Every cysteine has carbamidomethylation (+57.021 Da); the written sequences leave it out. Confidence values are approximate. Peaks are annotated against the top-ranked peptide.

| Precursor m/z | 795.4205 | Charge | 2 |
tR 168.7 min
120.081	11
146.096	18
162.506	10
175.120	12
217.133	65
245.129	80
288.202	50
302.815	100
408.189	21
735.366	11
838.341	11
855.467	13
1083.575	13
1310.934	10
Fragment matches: 120.081 (imm(F)) | 146.096 (a1) | 175.120 (y1) | 217.133 (a2) | 245.129 (b2) | 288.202 (y2) | 408.189 (b3) | 735.366 (b6) | 855.467 (y7) | 1083.575 (y9)
Interpretation: [Delta:H(2)C(2)]-FAYVDILQNPDIR, probability 85%
Mods: an acetaldehyde adduct on the N-terminus | Calculated mass: 1588.8249 Da | Intensity explained: 69% | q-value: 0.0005 | Source protein: Glutaredoxin (PMI1394, B4EWM4) | Protein positions: 46-58 | Organism: Proteus mirabilis | Neutral mass: 1588.826 Da

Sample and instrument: Species listed for the study: Candida albicans and Proteus mirabilis HI4320. Sample conditions: strain: HI4320; medium: KBM cell culture medium; treatment: none (unconditioned medium); time: 5 h. Proteolytic enzyme: trypsin. Acquired on Q Exactive HF.